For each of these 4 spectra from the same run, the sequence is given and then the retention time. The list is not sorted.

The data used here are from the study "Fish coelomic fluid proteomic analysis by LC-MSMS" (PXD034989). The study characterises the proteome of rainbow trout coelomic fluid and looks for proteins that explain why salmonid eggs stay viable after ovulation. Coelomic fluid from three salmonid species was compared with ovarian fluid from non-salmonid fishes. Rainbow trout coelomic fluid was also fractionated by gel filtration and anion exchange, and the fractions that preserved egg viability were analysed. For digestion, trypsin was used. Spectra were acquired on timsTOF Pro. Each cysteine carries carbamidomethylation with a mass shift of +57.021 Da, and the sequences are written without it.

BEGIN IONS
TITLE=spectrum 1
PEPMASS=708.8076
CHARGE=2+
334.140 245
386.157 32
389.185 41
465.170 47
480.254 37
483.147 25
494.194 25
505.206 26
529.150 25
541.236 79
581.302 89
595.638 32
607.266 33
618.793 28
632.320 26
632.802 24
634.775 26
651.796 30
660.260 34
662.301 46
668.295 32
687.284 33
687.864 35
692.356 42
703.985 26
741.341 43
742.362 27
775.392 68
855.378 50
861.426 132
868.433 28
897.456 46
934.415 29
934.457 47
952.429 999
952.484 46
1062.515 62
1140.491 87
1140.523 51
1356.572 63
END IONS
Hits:
1. FEGMPNCTSAFR [99%]
Peak annotations: 952.429 y8; 334.140 b3; 581.302 y5; 1140.491 y10; 855.378 y7; 741.341 y6; 480.254 y4; 934.415 y8-H2O
RT (min): 48.8

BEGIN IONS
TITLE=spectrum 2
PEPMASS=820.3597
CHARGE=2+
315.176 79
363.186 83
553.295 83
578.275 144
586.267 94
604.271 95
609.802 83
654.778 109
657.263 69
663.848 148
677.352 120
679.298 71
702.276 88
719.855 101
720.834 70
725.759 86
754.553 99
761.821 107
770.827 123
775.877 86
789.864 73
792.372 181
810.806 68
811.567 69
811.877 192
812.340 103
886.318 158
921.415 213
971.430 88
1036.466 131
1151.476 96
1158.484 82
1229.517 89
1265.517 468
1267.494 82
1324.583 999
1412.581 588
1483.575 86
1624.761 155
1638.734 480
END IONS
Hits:
1. VQFDNDEDVNTESK [99%]
Peak annotations: 1412.581 y12; 1265.517 y11; 921.415 y8; 792.372 y7; 578.275 y5; 770.827 y13 2+; 677.352 y6; 761.821 y13-H2O 2+; 604.271 b5; 586.267 b5-H2O; 702.276 b6-NH3; 363.186 y3; 1158.484 b10-H2O
RT (min): 28.5

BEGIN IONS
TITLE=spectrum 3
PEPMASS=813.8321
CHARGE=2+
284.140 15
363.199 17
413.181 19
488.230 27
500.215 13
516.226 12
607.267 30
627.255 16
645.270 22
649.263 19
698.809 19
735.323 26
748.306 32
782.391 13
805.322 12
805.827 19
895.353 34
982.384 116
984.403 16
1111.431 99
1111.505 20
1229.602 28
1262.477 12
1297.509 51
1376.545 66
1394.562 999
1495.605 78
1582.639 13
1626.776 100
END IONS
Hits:
1. MTPWESCQDETSR [99%]
Peak annotations: 1394.562 y11; 982.384 y8; 1111.431 y9; 1495.605 y12; 1376.545 y11-H2O; 1297.509 y10; 895.353 y7; 748.306 y12 2+; 607.267 y5; 488.230 a4; 735.323 y6; 645.270 b5; 649.263 y10 2+; 805.827 parent-NH3 2+ isotope; 413.181 int PWE; 363.199 y3; 627.255 b5-H2O; 284.140 int PW; 500.215 int PWES; 516.226 b4; 805.322 parent-NH3 2+
RT (min): 33.5

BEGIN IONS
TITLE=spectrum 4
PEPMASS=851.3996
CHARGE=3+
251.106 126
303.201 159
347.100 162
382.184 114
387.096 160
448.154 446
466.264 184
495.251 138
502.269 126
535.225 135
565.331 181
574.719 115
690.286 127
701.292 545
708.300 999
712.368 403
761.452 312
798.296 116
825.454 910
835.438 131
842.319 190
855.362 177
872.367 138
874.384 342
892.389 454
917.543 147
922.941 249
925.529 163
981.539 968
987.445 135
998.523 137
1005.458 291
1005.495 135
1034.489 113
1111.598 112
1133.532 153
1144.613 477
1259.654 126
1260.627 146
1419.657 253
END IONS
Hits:
1. FLTCADPSLQCDYGVIM(ox)VYGVK [99%]
Peak annotations: 708.300 b6; 981.539 y9; 825.454 y7; 701.292 int PSLQCD; 1144.613 y10; 892.389 b8; 712.368 y6; 874.384 b8-H2O; 761.452 y7-CH4SO; 1005.458 b9; 1419.657 y12; 922.941 y16 2+; 466.264 y4; 565.331 y5; 347.100 int CAD; 303.201 y3; 1133.532 b10; 917.543 y9-CH4SO; 987.445 b9-H2O; 690.286 b6-H2O; 1259.654 y11
RT (min): 82.5